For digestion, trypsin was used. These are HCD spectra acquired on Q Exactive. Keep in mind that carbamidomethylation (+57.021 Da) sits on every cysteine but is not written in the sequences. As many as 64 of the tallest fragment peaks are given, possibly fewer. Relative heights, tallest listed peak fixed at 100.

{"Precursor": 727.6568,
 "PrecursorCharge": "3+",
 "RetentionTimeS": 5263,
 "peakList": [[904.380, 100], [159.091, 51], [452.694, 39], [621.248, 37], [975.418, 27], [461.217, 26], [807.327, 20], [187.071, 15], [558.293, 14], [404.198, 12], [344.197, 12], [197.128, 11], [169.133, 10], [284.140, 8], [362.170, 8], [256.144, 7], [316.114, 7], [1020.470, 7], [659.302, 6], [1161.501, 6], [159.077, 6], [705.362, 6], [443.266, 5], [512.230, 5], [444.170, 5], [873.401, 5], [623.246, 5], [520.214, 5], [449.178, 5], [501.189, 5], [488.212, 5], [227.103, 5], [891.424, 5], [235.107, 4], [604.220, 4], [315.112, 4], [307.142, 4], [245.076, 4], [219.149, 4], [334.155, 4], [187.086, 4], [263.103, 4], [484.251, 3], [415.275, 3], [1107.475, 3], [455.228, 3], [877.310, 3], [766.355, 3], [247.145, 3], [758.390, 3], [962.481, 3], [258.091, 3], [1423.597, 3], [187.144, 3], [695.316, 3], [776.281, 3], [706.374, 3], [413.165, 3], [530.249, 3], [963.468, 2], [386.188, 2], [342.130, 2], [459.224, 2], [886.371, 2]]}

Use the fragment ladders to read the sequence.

The precursor, m/z 727.6568 with charge state 3+, has neutral mass 2179.949 Da.

The y series is read from the C-terminus and starts from water plus a proton (19.018):
y2 307.142: +288.124 = a mass that would fit C(+57.02) + K
y3 404.198: +97.056 = P
y4 461.217: +57.019 = G
y5 621.248: +160.031 = C(+57.02)
y6 807.327: +186.079 = W
y7 904.380: +97.053 = P
y8 975.418: +71.038 = A
y9 1161.501: +186.083 = W
y11 1423.597: +262.096 = a mass that would fit D + F, or M + M
Gap between the last y ion and the whole peptide (MH+): 757.36 = an unassigned stretch

We read the b series from the N-terminus, starting from a proton (1.007):
b? 187.071: +186.064 = a mass that would fit W, or A + D, or E + G
b? 316.114: +129.043 = E
b? 413.165: +97.051 = P
b? 512.230: +99.065 = V
b? 659.302: +147.072 = F
b? 873.401: +214.099 = a mass that would fit D + V
b? 1020.470: +147.069 = F

Between the cleavages of b 659.302 and y 1423.597, by the precursor mass: 99.06 = V
Between the cleavages of b 873.401 and y 1423.597, by the precursor mass: 115.03 = D

Combined: <gap 186.064>EPVFVDFWAPWCGP<gap 288.124>. These steps give only the mass of each gap.

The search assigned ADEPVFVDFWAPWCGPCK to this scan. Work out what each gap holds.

186.064: AD, 186.064 by calculation
288.124: C(+57.02)K, 288.126 by calculation
Whole peptide: calculated 2179.950 Da, measured 2179.949.

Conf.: secure
Fragment ions:
mz,ion
307.142,y2
404.198,y3
461.217,y4
621.248,y5
807.327,y6
904.380,y7
452.694,y7 2+
975.418,y8
488.212,y8 2+
1161.501,y9
1423.597,y11
187.071,b2
316.114,b3
413.165,b4
512.230,b5
659.302,b6
873.401,b8
1020.470,b9
386.188,y3-H2O
604.220,y5-NH3
159.077,a2
169.133,int. PV-CO
197.128,int. PV
219.149,int. VF-CO
227.103,int. EP
235.107,int. DF-CO
245.076,int. DE
247.145,int. VF
256.144,int. PW-CO
258.091,int. PC
263.103,int. DF
284.140,int. PW
315.112,int. CGP
334.155,int. FW
342.130,int. DEP
344.197,int. PVF
362.170,int. FVD
443.266,int. PVFV
444.170,int. PWC
449.178,int. DFW
501.189,int. PWCG
558.293,int. PVFVD
705.362,int. PVFVDF
159.091,W immonium